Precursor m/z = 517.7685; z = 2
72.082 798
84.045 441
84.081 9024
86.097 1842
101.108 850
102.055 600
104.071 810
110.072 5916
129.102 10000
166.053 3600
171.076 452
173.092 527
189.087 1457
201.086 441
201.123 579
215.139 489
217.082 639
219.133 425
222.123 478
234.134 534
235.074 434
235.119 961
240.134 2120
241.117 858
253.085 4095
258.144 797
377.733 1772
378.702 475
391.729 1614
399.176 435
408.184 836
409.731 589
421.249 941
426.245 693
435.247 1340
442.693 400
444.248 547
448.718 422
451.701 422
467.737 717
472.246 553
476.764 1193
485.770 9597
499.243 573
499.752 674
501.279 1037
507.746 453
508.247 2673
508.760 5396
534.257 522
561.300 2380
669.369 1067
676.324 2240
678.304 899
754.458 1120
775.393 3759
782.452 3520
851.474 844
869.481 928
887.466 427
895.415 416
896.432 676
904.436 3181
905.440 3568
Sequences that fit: {"SERKPALSM(+15.99)": "secure"}
PTMs: oxidation on M9
Elemental formula: C42H75N13O15S
Matched intensity: 49%
Measured neutral mass: 1033.522 Da
Annotated peaks:
485.770 → prec-CH4SO^2
84.081 → immonium K-NH3
508.760 → prec-H2O^2
253.085 → y2
166.053 → y1
782.452 → b7
86.097 → immonium L/I
377.733 → y7-CH4SO^2
391.729 → b7^2
189.087 → a2
435.247 → b8^2
754.458 → a7
669.369 → b6
501.279 → b4
869.481 → b8
101.108 → immonium K
851.474 → b8-H2O
426.245 → b8-H2O^2
217.082 → b2
102.055 → immonium E
409.731 → y7^2
534.257 → y5
84.045 → immonium E-H2O
235.074 → y2-H2O

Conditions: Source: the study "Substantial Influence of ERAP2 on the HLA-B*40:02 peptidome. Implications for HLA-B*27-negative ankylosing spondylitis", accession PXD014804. Taxonomy: Homo sapiens. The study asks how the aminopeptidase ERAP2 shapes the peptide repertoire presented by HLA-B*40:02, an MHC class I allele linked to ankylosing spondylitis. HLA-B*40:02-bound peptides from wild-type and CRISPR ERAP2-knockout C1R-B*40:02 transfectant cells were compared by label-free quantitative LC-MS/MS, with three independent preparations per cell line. Experimental condition: strain: HMy2.C1R transfected with HLA-B*40:02; material: B lymphoblastoid cells; extract: HLA class I-bound peptides (W6/32 immunoaffinity, acid elution). Prep note: protease digestion skipped. Data were collected with HCD fragmentation on Q Exactive.